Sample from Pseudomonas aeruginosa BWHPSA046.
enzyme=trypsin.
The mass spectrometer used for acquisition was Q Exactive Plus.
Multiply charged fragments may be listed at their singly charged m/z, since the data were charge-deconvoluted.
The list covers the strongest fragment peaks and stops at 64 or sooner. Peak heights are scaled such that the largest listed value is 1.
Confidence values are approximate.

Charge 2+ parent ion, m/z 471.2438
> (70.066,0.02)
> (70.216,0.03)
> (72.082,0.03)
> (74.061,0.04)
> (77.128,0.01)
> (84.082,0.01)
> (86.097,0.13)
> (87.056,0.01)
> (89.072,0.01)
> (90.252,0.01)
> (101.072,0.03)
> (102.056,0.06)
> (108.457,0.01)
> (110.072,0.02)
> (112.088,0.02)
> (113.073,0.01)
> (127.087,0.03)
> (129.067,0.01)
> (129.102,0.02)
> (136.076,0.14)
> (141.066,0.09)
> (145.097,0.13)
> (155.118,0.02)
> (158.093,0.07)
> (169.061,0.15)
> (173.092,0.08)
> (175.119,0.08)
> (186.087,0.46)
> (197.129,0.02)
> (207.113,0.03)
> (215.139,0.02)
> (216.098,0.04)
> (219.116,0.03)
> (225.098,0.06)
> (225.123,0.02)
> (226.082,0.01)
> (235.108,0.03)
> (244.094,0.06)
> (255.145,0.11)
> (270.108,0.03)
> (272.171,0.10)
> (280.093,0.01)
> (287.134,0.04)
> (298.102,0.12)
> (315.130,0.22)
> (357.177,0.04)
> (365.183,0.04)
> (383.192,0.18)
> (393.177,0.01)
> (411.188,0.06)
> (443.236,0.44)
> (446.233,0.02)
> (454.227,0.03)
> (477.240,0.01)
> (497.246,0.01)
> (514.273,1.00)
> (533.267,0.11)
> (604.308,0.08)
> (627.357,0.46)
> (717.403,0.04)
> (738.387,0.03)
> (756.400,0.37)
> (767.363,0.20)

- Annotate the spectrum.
  175.12 y1
272.17 y2
443.24 y4
514.27 y5
627.36 y6
756.40 y7
186.09 b2
315.13 b3
767.36 b8
255.15 y2-17
497.25 y5-17
738.39 y7-18
169.06 b2-17
298.10 b3-17
411.19 b4-17
158.09 a2
287.13 a3
101.07 int. AG-28
129.07 int. AG
216.10 int. NE-28
226.08 int. NE-18
244.09 int. NE
357.18 int. NEL
70.07 P immonium
86.10 L/I immonium
87.06 N immonium
102.06 E immonium
112.09 R-17 immonium

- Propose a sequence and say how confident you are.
  ANELAGNPR - very high

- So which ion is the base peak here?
  The ion y5 accounts for m/z 514.273: the last 5 residues (AGNPR), charge 1+.

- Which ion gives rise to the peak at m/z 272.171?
  The peak at m/z 272.171 is the ion y2, which here means the last 2 residues (PR), charge 1+.